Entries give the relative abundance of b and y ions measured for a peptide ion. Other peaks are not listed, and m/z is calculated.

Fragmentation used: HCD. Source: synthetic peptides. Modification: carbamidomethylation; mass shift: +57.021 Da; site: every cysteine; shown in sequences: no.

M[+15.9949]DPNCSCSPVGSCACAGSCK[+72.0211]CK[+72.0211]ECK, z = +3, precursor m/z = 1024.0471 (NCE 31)
147.113;100% (y1)
307.143;4% (y2)
634.196;11% (b5)
650.770;2% (y9^2)
1218.973;8% (y20^2)
1221.433;15% (b11)
1531.601;44% (y11)
1539.533;6% (b14)
1827.622;7% (b17)

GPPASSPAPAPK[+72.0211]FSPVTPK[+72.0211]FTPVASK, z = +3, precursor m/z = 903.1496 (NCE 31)
147.113;37% (y1)
234.145;15% (y2)
252.134;9% (b3)
305.182;5% (y3)
323.171;1% (b4)
404.250;2% (y4)
410.203;13% (b5)
497.235;37% (b6)
501.303;31% (y5)
523.798;41% (y9^2)
565.796;1% (b12^2)
574.322;6% (y10^2)
594.288;16% (b7)
602.351;13% (y6)
623.856;4% (y11^2)
665.325;27% (b8)
682.846;6% (b14^2)
731.372;31% (b15^2)
749.419;18% (y7)
762.378;12% (b9)
831.430;14% (b17^2)
833.415;43% (b10)
889.490;2% (y15^2)
938.017;7% (y16^2)
973.535;1% (y17^2)
1022.062;7% (y18^2)
1046.588;100% (y9)
1130.584;6% (b12)
1147.636;28% (y10)
1149.623;8% (y21^2)
1152.599;4% (b22^2)
1246.704;1% (y11)
1277.652;31% (b13)
1343.757;11% (y12)
1364.684;16% (b14)
1430.789;4% (y13)
1461.737;4% (b15)
1560.806;6% (b16)
1661.853;2% (b17)

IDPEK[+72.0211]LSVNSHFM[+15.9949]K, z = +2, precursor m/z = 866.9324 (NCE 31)
147.113;36% (y1)
229.118;45% (b2)
294.148;35% (y2)
428.227;24% (b7^2)
441.217;37% (y3)
455.214;17% (b4)
483.229;11% (y8^2)
578.276;23% (y4)
639.829;7% (y10^2)
655.330;44% (b5)
665.308;13% (y5)
704.350;2% (y11^2)
752.877;100% (y12^2)
779.350;61% (y6)
793.880;3% (b13^2)
810.390;7% (y13^2)
878.419;29% (y7)
965.451;58% (y8)
1068.557;1% (b9)
1078.535;34% (y9)
1155.589;22% (b10)
1278.651;22% (y10)
1292.648;1% (b11)
1407.694;11% (y11)
1439.717;1% (b12)
1504.746;9% (y12)

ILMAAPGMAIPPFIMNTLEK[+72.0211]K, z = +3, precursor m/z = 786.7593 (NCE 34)
147.113;10% (y1)
227.175;19% (b2)
347.229;30% (y2)
358.216;12% (b3)
476.271;7% (y3)
500.290;13% (b5)
597.343;5% (b6)
646.850;17% (y10^2)
654.364;11% (b7)
690.403;5% (y5)
695.376;100% (y11^2)
785.405;13% (b8)
787.437;32% (y13^2)
804.446;15% (y6)
856.442;19% (b9)
935.487;25% (y7)
969.526;6% (b10)
1048.571;19% (y8)
1195.639;8% (y9)
1292.692;25% (y10)
1389.745;41% (y11)

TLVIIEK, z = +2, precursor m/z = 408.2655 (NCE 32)
147.113;100% (y1)
215.139;16% (b2)
276.155;34% (y2)
314.207;73% (b3)
389.239;23% (y3)
427.292;23% (b4)
502.324;78% (y4)
540.376;6% (b5)
669.418;5% (b6)

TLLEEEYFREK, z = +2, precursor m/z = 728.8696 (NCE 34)
147.113;55% (y1)
215.139;100% (b2)
328.223;14% (b3)
436.219;16% (y6^2)
621.804;15% (y9^2)
742.388;27% (y5)
871.431;37% (y6)
1000.473;34% (y7)
1129.516;56% (y8)
1242.600;76% (y9)

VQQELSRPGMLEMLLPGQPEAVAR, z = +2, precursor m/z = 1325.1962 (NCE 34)
175.119;91% (y1)
416.262;30% (y4)
841.453;32% (b7)
924.490;100% (y9)
1083.082;40% (y20^2)
1281.698;32% (y12)
1368.694;29% (b12)
1725.903;54% (b15)
1808.940;60% (y17)

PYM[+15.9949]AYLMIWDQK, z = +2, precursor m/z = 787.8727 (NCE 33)
147.113;30% (y1)
261.123;85% (b2)
275.171;50% (y2)
390.198;44% (y3)
408.159;87% (b3)
479.196;44% (b4)
576.278;100% (y4)
642.259;28% (b5)
689.362;46% (y5)
739.346;8% (y11^2)
755.343;23% (b6)
820.402;43% (y6)
886.384;18% (b7)
933.486;40% (y7)
999.468;5% (b8)
1096.550;36% (y8)
1167.587;48% (y9)
1314.622;18% (y10)
1477.685;4% (y11)

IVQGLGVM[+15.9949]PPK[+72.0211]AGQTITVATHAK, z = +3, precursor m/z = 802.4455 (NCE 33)
147.113;25% (y1)
213.160;21% (b2)
218.150;17% (y2)
341.218;8% (b3)
355.209;9% (y3)
398.240;14% (b4)
456.257;12% (y4)
527.294;15% (y5)
568.345;4% (b6)
626.362;14% (y6)
667.414;7% (b7)
727.410;25% (y7)
747.917;14% (y14^2)
796.444;100% (y15^2)
814.449;12% (b8)
840.494;12% (y8)
869.961;8% (y16^2)
941.541;15% (y9)
1069.600;4% (y10)
1126.621;19% (y11)
1197.659;16% (y12)
1494.828;7% (y14)
1591.880;27% (y15)

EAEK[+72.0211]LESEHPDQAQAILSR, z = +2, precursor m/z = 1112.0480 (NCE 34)
175.119;18% (y1)
375.235;13% (y3)
530.246;14% (b4)
618.328;7% (y11^2)
758.452;10% (y7)
790.887;8% (y14^2)
886.510;30% (y8)
1001.537;11% (y9)
1012.008;6% (y17^2)
1047.527;6% (y18^2)
1098.590;100% (y10)
1125.506;10% (b9)
1235.649;23% (y11)
1364.692;9% (y12)
1451.724;18% (y13)
1580.766;18% (y14)
1693.850;11% (y15)

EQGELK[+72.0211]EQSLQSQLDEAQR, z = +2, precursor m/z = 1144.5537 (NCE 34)
175.119;49% (y1)
303.178;17% (y2)
374.215;41% (y3)
503.257;64% (y4)
618.284;38% (y5)
731.368;39% (y6)
859.427;30% (y7)
946.459;82% (y8)
1057.498;20% (b18^2)
1074.517;71% (y9)
1187.601;49% (y10)
1274.634;100% (y11)
1402.692;77% (y12)
1531.735;86% (y13)
1731.851;47% (y14)